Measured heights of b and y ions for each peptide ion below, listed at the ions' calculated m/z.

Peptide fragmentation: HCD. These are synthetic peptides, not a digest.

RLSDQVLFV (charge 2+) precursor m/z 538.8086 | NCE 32
#1 118.086[9] [y1]
#2 265.155[44] [y2]
#3 270.192[1] [b2]
#4 300.659[6] [b5^2]
#5 350.193[5] [b6^2]
#6 357.224[1] [b3]
#7 378.239[1] [y3]
#8 406.735[2] [b7^2]
#9 472.251[15] [b4]
#10 600.310[46] [b5]
#11 699.378[92] [b6]
#12 812.462[100] [b7]
#13 959.531[13] [b8]

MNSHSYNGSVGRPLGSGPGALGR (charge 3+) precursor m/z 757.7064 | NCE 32
#1 175.119[7] [y1]
#2 232.140[1] [y2]
#3 246.091[10] [b2]
#4 285.672[1] [y6^2]
#5 333.123[4] [b3]
#6 345.224[1] [y3]
#7 416.262[1] [y4]
#8 470.182[9] [b4]
#9 473.283[1] [y5]
#10 491.277[3] [y11^2]
#11 557.214[8] [b5]
#12 570.336[3] [y6]
#13 597.839[8] [y13^2]
#14 627.357[3] [y7]
#15 645.786[4] [b12^2]
#16 690.889[6] [y15^2]
#17 694.312[1] [b13^2]
#18 719.400[22] [y16^2]
#19 720.277[1] [b6]
#20 771.411[6] [y9]
#21 776.421[34] [y17^2]
#22 834.320[1] [b7]
#23 857.953[49] [y18^2]
#24 901.469[100] [y19^2]
#25 928.429[1] [b19^2]
#26 963.947[1] [b20^2]
#27 969.998[14] [y20^2]
#28 978.373[1] [b9]
#29 981.548[19] [y11]
#30 1013.514[14] [y21^2]
#31 1020.489[1] [b21^2]
#32 1070.536[4] [y22^2]
#33 1077.442[1] [b10]

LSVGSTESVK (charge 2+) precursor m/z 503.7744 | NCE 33
#1 147.113[8] [y1]
#2 201.123[37] [b2]
#3 246.181[4] [y2]
#4 333.213[10] [y3]
#5 357.213[2] [b4]
#6 403.716[6] [y8^2]
#7 462.256[4] [y4]
#8 563.304[6] [y5]
#9 650.336[15] [y6]
#10 707.357[100] [y7]
#11 806.425[65] [y8]
#12 893.457[56] [y9]

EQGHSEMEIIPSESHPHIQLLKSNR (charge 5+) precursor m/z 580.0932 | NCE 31
#1 175.119[12] [y1]
#2 376.194[10] [y3]
#3 402.575[4] [y10^3]
#4 464.677[4] [b8^2]
#5 486.303[4] [y8^2]
#6 504.289[11] [y4]
#7 521.219[7] [b9^2]
#8 549.297[15] [y14^3]
#9 554.833[9] [y9^2]
#10 581.648[100] [y15^3]
#11 603.359[45] [y10^2]
#12 617.373[13] [y5]
#13 715.405[15] [y12^2]
#14 730.457[8] [y6]
#15 779.926[9] [y13^2]
#16 799.304[5] [b7]
#17 823.442[39] [y14^2]
#18 858.516[10] [y7]
#19 871.968[18] [y15^2]
#20 928.346[23] [b8]
#21 971.600[8] [y8]
#22 1041.431[14] [b9]

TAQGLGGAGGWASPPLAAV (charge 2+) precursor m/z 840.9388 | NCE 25
#1 189.123[9] [y2]
#2 358.172[7] [b4]
#3 471.256[7] [b5]
#4 528.278[6] [b6]
#5 567.350[100] [y6]
#6 654.382[14] [y7]
#7 656.336[11] [b8]
#8 770.379[9] [b10]
#9 956.458[14] [b11]
#10 1027.496[24] [b12]
#11 1114.528[48] [b13]
#12 1421.717[6] [b16]
#13 1492.754[6] [b17]

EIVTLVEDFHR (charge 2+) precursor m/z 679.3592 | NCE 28
#1 175.119[14] [y1]
#2 243.134[55] [b2]
#3 312.178[6] [y2]
#4 342.202[18] [b3]
#5 401.696[4] [y6^2]
#6 443.250[20] [b4]
#7 458.238[9] [y7^2]
#8 459.246[15] [y3]
#9 508.762[26] [y8^2]
#10 556.334[9] [b5]
#11 558.296[37] [y9^2]
#12 574.273[21] [y4]
#13 614.838[2] [y10^2]
#14 655.403[4] [b6]
#15 703.316[64] [y5]
#16 802.384[100] [y6]
#17 915.468[48] [y7]
#18 1016.516[85] [y8]
#19 1115.584[40] [y9]
#20 1183.599[1] [b10]

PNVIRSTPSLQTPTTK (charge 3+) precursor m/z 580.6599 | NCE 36
#1 147.113[21] [y1]
#2 212.103[64] [b2]
#3 248.160[42] [y2]
#4 290.682[3] [b5^2]
#5 311.171[13] [b3]
#6 349.208[17] [y3]
#7 384.722[11] [b7^2]
#8 424.255[2] [b4]
#9 433.248[3] [b8^2]
#10 446.261[100] [y4]
#11 476.764[14] [b9^2]
#12 486.772[8] [y9^2]
#13 533.306[2] [b10^2]
#14 547.309[43] [y5]
#15 580.357[2] [b5]
#16 597.336[3] [b11^2]
#17 658.862[3] [y12^2]
#18 675.367[22] [y6]
#19 715.404[17] [y13^2]
#20 746.910[3] [b14^2]
#21 764.938[31] [y14^2]
#22 768.436[29] [b7]
#23 788.451[14] [y7]
#24 821.960[64] [y15^2]
#25 875.483[24] [y8]
#26 952.521[29] [b9]
#27 972.536[23] [y9]
#28 1065.605[15] [b10]

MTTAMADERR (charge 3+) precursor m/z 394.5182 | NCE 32
#1 166.114[16] [y2^2]
#2 175.119[47] [y1]
#3 230.635[88] [y3^2]
#4 233.095[11] [b2]
#5 288.148[5] [y4^2]
#6 323.667[10] [y5^2]
#7 331.220[20] [y2]
#8 334.143[1] [b3]
#9 389.187[32] [y6^2]
#10 405.180[2] [b4]
#11 424.706[54] [y7^2]
#12 460.263[17] [y3]
#13 475.230[100] [y8^2]
#14 525.753[82] [y9^2]
#15 575.290[4] [y4]
#16 646.327[9] [y5]
#17 777.367[6] [y6]
#18 848.404[4] [y7]

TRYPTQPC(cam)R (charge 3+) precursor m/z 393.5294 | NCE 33
#1 175.119[28] [y1]
#2 211.113[4] [b3^2]
#3 216.605[14] [y3^2]
#4 258.156[18] [b2]
#5 259.640[2] [b4^2]
#6 335.150[8] [y2]
#7 421.219[49] [b3]
#8 432.202[100] [y3]
#9 560.261[24] [y4]
#10 619.320[16] [b5]
#11 747.378[3] [b6]

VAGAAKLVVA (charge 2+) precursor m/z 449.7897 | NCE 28
#1 171.113[90] [b2]
#2 189.123[34] [y2]
#3 228.134[17] [b3]
#4 299.171[6] [b4]
#5 306.197[1] [b7^2]
#6 355.732[9] [b8^2]
#7 370.208[4] [b5]
#8 400.255[1] [y9^2]
#9 401.276[1] [y4]
#10 405.266[2] [b9^2]
#11 498.303[7] [b6]
#12 529.371[7] [y5]
#13 600.408[15] [y6]
#14 611.388[54] [b7]
#15 671.445[6] [y7]
#16 710.456[100] [b8]
#17 728.466[71] [y8]
#18 799.504[37] [y9]
#19 809.524[12] [b9]